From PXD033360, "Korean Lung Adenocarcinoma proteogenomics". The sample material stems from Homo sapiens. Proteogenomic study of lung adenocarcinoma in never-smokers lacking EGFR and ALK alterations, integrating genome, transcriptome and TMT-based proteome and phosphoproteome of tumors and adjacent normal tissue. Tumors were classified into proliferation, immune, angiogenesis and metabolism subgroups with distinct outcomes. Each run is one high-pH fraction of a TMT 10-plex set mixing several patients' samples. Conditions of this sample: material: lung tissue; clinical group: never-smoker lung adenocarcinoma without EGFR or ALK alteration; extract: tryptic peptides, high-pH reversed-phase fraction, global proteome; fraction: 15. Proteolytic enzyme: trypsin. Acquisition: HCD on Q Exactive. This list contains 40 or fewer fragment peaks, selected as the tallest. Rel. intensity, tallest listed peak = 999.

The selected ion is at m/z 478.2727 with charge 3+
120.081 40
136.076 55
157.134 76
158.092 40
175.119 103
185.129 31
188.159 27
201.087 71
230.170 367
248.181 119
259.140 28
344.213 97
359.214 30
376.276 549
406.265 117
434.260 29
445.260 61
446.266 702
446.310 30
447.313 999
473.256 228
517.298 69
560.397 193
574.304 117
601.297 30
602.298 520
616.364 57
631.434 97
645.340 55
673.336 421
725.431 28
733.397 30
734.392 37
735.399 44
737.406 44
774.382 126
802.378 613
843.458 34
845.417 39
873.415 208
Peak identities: internal-AL-28 at 157.134, internal-AL at 185.129, internal-EA at 201.087, intact tag at 230.170, b1 at 344.213, y1 at 376.276, a2 at 445.260, y2 at 447.313, b2 at 473.256, y3 at 560.397, a3 at 574.304, b3 at 602.298, y4 at 631.434, a4 at 645.340, b4 at 673.336, a5 at 774.382, b5 at 802.378, a6 at 845.417, b6 at 873.415
Candidates: {"(+229.16)-NEEAEALAK(+229.16)": "99%"}
Modified residues: a TMT 6/10/11-plex tag on the N-terminus and a TMT 6/10/11-plex tag on K9; Molecular formula: C56[13C]8H107N13[15N]2O21; Bonds covered: 8 of 8; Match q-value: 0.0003; Organism: Homo sapiens; Order not shown by the fragments: none